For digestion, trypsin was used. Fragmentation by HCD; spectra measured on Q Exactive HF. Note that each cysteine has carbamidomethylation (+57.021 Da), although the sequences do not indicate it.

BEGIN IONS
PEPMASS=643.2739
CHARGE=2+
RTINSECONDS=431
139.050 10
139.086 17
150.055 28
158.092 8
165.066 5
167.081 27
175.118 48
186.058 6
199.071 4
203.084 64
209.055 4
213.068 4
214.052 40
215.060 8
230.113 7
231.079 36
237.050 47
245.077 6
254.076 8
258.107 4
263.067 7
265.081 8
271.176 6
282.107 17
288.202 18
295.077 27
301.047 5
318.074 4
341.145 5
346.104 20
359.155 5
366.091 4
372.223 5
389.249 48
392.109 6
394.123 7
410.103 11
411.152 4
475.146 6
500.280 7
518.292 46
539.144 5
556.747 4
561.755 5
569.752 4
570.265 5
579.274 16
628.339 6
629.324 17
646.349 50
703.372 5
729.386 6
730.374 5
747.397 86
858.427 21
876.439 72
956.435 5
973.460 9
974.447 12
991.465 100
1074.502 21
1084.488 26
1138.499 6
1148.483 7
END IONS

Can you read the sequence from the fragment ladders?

For the precursor at m/z 643.2739 in charge state 2+, the neutral mass is 1284.533 Da.

Stepping through the y ions from the C-terminus, beginning from water plus a proton (19.018):
y1 175.118: +156.100 = R
y2 288.202: +113.084 = L/I
y3 389.249: +101.047 = T
y4 518.292: +129.043 = E
y5 646.349: +128.057 = Q
y6 747.397: +101.048 = T
y7 876.439: +129.042 = E
y8 991.465: +115.026 = D
y9 1138.499: +147.034 = M(+15.99)
The whole peptide (MH+) lies 147.04 above the last y ion, matching M(+15.99)

The b series goes from the N-terminus, and its starting value is a proton (1.007):
b2 295.077: +294.070 = maybe M(+15.99) + M(+15.99)
b3 410.103: +115.026 = D
b4 539.144: +129.041 = E

Matched peptide: M[Oxidation]M[Oxidation]DETQETLR. Calculated mass: 1284.533 Da. These steps cannot tell L from I.

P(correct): 99%
Peak assignments: [(991.47, "y8"), (747.40, "y6"), (876.44, "y7"), (646.35, "y5"), (175.12, "y1"), (389.25, "y3"), (518.29, "y4"), (231.08, "b2-CH4SO"), (295.08, "b2"), (858.43, "y7-H2O"), (1074.50, "y9-CH4SO"), (346.10, "b3-CH4SO"), (288.20, "y2"), (629.32, "y5-NH3"), (974.45, "y8-NH3"), (410.10, "b3"), (973.46, "y8-H2O"), (158.09, "y1-NH3"), (500.28, "y4-H2O"), (230.11, "TQ internal"), (263.07, "M[Oxidation]D internal"), (475.15, "b4-CH4SO"), (628.34, "y5-H2O"), (1138.50, "y9"), (392.11, "M[Oxidation]DE internal"), (271.18, "y2-NH3"), (245.08, "DE internal"), (729.39, "y6-H2O"), (359.16, "ETQ internal"), (730.37, "y6-NH3"), (341.15, "ETQ-H2O internal"), (372.22, "y3-NH3"), (539.14, "b4"), (258.11, "QE internal"), (569.75, "y9++")]